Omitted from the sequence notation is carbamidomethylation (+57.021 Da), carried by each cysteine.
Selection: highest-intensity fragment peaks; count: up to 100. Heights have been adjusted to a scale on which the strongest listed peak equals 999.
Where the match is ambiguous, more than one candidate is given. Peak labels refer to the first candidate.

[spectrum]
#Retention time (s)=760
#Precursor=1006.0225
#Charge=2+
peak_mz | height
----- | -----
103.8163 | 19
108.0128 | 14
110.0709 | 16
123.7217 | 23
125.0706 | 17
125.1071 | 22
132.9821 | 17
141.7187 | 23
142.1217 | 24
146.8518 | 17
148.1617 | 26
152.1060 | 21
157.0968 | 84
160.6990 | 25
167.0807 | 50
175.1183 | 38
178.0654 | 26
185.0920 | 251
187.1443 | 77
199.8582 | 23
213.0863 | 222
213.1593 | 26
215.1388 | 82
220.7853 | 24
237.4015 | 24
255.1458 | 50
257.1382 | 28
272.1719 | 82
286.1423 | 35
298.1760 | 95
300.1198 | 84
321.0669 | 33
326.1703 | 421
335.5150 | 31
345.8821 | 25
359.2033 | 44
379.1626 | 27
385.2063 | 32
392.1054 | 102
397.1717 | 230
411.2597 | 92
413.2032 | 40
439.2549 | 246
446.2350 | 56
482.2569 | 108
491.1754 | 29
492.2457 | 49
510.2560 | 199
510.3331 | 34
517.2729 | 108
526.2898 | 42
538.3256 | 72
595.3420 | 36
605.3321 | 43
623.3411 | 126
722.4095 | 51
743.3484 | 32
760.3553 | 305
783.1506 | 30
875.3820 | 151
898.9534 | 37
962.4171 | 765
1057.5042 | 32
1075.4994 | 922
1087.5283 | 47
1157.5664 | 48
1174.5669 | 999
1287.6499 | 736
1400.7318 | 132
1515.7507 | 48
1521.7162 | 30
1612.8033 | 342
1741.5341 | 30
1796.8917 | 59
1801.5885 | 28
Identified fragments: 175.1183 (y1), 272.1719 (y2), 359.2033 (y3), 446.2350 (y4), 517.2729 (y5), 760.3553 (y7), 875.3820 (y8), 962.4171 (y9), 1075.4994 (y10), 1174.5669 (y11), 1287.6499 (y12), 1400.7318 (y13), 1515.7507 (y14), 1612.8033 (y15), 1796.8917 (y17), 898.9534 (y17 2+), 215.1388 (b2), 255.1458 (y2-NH3), 187.1443 (a2), 157.0968 (internal PS-CO), 167.0807 (internal PS-H2O), 185.0920 (internal PS), 213.0863 (internal PD), 213.1593 (internal IV), 300.1198 (internal SPD), 326.1703 (internal PDI), 397.1717 (internal PSPD), 413.2032 (internal SPDI), 439.2549 (internal PDII), 510.2560 (internal PSPDI), 538.3256 (internal PDIIV), 623.3411 (internal PSPDII)
Candidates, best first:
#1 LTPSPDIIVLSDNEASSPR (0.99)
Modifications: none; Calculated monoisotopic mass: 2010.0269 Da; Precursor error: +1.7 ppm; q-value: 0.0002; Measured neutral mass: 2010.030 Da; Order not shown by the fragments: L1-T2, P3-S4, N13-E14

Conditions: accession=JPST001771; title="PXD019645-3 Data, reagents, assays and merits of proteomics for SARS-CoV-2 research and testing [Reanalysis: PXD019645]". The proteins underwent trypsin digestion. Recorded on Orbitrap Fusion Lumos.